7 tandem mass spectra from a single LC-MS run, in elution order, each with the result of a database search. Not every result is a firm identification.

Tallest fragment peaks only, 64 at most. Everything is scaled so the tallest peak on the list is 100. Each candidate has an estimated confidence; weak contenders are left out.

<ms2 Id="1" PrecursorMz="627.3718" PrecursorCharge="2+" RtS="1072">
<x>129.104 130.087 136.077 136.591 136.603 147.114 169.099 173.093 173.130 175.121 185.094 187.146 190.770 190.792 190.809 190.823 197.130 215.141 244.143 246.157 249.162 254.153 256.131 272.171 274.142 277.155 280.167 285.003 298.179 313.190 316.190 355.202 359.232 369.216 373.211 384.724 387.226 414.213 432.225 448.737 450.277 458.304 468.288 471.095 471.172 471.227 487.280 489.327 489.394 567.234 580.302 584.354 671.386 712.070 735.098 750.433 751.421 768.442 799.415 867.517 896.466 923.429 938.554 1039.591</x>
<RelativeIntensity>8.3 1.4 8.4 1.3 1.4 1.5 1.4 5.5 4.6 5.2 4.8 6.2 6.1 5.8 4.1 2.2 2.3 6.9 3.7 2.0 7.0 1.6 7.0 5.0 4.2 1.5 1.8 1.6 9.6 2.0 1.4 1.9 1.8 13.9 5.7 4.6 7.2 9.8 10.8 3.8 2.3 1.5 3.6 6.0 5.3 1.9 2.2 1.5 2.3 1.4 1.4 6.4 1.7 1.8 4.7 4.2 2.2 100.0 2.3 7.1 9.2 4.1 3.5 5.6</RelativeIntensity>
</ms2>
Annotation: y1 (175.121); y2 (272.171); y5 (584.354); y6 (671.386); y7 (768.442); y7 2+ (384.724); y8 (867.517); y9 (938.554); y10 (1039.591); b2 (215.141); b3 (316.190); b4 (387.226); y7-H2O (750.433); y7-NH3 (751.421); b2-H2O (197.130); b3-H2O (298.179); b4-H2O (369.216); b5-H2O (468.288); a2 (187.146); a4 (359.232); int. TA (173.093); int. PS (185.094); int. TTA-H2O (256.131); int. TTA (274.142); int. PSK (313.190); int. AVPS (355.202); int. TTAV (373.211)
Likeliest peptide: LTTAVPSPSKPR (0.99)

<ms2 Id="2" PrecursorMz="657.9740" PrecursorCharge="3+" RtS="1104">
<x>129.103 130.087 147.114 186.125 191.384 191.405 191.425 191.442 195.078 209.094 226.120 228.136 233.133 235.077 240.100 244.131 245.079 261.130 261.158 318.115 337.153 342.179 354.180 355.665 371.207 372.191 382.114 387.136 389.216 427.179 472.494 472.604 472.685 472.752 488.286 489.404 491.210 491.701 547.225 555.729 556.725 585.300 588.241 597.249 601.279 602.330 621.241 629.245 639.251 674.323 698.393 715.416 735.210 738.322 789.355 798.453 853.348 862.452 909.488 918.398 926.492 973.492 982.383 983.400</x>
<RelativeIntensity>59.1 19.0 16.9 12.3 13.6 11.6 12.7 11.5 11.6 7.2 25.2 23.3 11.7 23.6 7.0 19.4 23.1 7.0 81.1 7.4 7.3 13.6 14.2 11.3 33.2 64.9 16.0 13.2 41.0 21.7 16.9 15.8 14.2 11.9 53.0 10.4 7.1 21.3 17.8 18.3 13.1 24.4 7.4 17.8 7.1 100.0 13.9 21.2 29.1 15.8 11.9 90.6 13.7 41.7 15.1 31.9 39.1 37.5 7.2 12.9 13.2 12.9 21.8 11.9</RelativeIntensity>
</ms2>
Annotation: y1 (147.114); y2 (261.158); y3 (389.216); y4 (488.286); y5 (602.330); y6 (715.416); y7 (862.452); b3 (382.114); b5 (639.251); b6 (738.322); b7 (853.348); b7 2+ (427.179); b8 (982.383); b8 2+ (491.701); b9 2+ (555.729); b10 2+ (629.245); y1-H2O (129.103); y1-NH3 (130.087); y2-NH3 (244.131); y3-H2O (371.207); y3-NH3 (372.191); y5-NH3 (585.300); y6-NH3 (698.393); y7-CH4SO (798.453); y8-NH3 (973.492); b5-H2O (621.241); int. LN (228.136); int. M(+15.99)L-CO (233.133); int. DE (245.079); int. M(+15.99)L (261.130); int. NVQ (342.179)
Likeliest peptide: M(+31.99)SMKEVDEQM(+15.99)LNVQNK (0.60) / MSM(+31.99)KEVDEQM(+15.99)LNVQNK (0.30)

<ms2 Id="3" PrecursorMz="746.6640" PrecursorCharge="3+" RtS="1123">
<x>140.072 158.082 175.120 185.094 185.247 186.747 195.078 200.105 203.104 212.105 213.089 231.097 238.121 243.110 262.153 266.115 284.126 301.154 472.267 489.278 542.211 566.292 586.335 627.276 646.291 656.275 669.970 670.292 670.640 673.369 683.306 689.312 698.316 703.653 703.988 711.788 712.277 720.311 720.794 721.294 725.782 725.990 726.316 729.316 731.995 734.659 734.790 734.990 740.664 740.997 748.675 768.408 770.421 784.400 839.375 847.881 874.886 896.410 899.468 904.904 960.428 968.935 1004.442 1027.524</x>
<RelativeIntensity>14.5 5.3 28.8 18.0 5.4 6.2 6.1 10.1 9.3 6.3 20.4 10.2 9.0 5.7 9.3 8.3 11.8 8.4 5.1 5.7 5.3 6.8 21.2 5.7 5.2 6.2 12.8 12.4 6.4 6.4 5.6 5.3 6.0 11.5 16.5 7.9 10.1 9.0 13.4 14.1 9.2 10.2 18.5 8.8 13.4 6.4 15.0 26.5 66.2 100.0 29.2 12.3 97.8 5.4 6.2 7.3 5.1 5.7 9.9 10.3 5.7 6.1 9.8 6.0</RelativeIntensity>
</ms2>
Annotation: no ion series assigned
Likeliest peptide: unassigned

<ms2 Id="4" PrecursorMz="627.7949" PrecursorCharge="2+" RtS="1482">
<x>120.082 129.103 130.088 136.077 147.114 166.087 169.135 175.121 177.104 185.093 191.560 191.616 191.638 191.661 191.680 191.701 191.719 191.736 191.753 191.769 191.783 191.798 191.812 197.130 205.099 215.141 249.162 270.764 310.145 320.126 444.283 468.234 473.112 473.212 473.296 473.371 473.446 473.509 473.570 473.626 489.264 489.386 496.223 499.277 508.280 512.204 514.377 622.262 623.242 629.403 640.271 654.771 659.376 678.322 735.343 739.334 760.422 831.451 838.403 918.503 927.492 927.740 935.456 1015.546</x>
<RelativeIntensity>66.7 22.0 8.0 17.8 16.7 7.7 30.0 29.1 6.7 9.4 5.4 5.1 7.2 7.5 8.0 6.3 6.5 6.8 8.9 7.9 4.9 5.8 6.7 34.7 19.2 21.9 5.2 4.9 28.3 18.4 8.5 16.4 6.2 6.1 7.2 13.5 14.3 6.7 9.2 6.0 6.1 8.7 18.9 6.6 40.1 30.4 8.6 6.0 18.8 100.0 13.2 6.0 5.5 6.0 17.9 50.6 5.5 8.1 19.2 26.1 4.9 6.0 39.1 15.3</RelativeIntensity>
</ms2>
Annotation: y1 (147.114); y2 (310.145); y4 (512.204); y5 (640.271); y6 (739.334); y7 (838.403); y8 (935.456); y8 2+ (468.234); b2 (205.099); b3 (320.126); y1-H2O (129.103); y1-NH3 (130.088); y5-NH3 (623.242); a2 (177.104); imm F (120.082)
Likeliest peptide: FGDPVVQSDM(+31.99)K (0.90)

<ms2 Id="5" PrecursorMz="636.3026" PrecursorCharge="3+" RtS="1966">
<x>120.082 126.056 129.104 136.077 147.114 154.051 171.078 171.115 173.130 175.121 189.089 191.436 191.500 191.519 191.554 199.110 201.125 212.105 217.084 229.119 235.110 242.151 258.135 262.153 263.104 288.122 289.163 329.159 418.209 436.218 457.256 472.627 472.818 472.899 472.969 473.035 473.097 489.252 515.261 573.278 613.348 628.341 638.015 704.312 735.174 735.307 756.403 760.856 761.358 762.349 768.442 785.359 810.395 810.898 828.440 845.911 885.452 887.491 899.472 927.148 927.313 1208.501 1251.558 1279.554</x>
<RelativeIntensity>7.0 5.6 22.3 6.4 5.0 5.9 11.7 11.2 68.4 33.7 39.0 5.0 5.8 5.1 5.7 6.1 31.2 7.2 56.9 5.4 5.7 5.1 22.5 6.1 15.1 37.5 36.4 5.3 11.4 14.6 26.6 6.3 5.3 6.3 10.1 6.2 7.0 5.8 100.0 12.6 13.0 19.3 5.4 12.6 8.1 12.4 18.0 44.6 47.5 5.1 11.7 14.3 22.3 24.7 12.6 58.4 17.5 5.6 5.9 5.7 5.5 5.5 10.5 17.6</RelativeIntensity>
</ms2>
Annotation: y1 (175.121); y2 (289.163); y3 (418.209); y4 (515.261); y4 2+ (258.135); y8 (885.452); y12 2+ (704.312); y13 2+ (760.856); y14 2+ (810.395); y15 2+ (845.911); b2 (217.084); b3 (288.122); b6 (628.341); b7 (756.403); b12 (1279.554); a2 (189.089); a12 (1251.558); int. AV (171.115); int. LQ (242.151); y13 2+ iso1 (761.358); y14 2+ iso1 (810.898)
Likeliest peptide: SEAVLQQEDEGALPENR with a sodium ion in place of a proton (+21.982 Da); the site is not settled (0.90)

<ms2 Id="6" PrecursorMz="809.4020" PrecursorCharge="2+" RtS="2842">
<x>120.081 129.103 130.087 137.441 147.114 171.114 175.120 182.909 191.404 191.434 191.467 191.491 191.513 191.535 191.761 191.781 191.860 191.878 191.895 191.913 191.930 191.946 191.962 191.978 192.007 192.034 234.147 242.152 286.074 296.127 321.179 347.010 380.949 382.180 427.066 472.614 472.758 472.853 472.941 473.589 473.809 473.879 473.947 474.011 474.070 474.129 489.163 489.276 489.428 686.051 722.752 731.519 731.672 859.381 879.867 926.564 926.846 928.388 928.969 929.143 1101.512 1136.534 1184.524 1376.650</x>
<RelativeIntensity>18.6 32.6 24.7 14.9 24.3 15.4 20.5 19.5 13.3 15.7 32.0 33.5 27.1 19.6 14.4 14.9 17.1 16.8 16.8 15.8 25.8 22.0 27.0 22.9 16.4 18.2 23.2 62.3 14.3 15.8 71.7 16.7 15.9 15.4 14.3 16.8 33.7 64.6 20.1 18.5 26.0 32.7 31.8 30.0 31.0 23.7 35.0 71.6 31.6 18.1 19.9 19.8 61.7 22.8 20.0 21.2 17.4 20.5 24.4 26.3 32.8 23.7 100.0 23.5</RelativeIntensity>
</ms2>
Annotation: y1 (147.114); y2 (234.147); y3 (321.179); y8 (859.381); y10 (1101.512); y12 (1376.650); b3 (242.152); b11 (1184.524); y1-H2O (129.103); y1-NH3 (130.087); imm F (120.081)
Likeliest peptide: GALFQEISSNDISSK plus a sodium ion in place of a proton (+21.982 Da), site not determined (0.90)

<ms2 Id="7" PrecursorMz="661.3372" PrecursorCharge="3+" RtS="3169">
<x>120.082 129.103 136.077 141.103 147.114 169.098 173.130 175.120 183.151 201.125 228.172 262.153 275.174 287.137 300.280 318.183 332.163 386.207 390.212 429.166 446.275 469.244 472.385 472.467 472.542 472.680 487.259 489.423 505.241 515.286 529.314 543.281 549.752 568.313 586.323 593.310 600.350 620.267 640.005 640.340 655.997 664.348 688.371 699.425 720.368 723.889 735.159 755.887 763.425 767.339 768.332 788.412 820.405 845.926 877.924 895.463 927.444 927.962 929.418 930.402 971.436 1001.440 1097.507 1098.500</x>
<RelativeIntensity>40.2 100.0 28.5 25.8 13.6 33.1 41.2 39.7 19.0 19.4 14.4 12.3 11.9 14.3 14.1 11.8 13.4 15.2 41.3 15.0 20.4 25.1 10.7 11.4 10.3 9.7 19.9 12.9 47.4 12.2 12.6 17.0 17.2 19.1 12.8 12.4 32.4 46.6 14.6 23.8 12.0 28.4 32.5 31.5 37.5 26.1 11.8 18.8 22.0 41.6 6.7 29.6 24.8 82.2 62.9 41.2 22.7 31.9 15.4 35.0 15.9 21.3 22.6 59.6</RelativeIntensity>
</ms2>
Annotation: y1 (175.120); y2 (262.153); y4 (446.275); y5 (593.310); y6 (664.348); y7 (763.425); y13 2+ (720.368); y14 2+ (755.887); y15 2+ (820.405); y16 2+ (877.924); b2 (228.172); b5 (543.281); b6 (640.340); y5-CH4SO (529.314); y6-CH4SO (600.350); y7-CH4SO (699.425); y13-CH4SO 2+ (688.371); y14-CH4SO 2+ (723.889); y15-CH4SO 2+ (788.412); y16-CH4SO 2+ (845.926); a5 (515.286); precursor-CH4SO 3+ (640.005)
Likeliest peptide: KVDEAPSEDLLVAM(+15.99)ALSR plus a sodium ion in place of a proton (+21.982 Da), site not determined (0.90)

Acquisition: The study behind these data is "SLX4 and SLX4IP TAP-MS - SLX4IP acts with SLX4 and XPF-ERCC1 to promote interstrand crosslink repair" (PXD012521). Taxonomy: Homo sapiens. Sample details: strain: HEK293T; material: cells; treatment: mitomycin C; dose: 100 ng/ml; time: 24 h; extract: tandem affinity purification (streptavidin and S-protein beads). enzyme=trypsin. MS instrument: Q Exactive | fragmentation: HCD.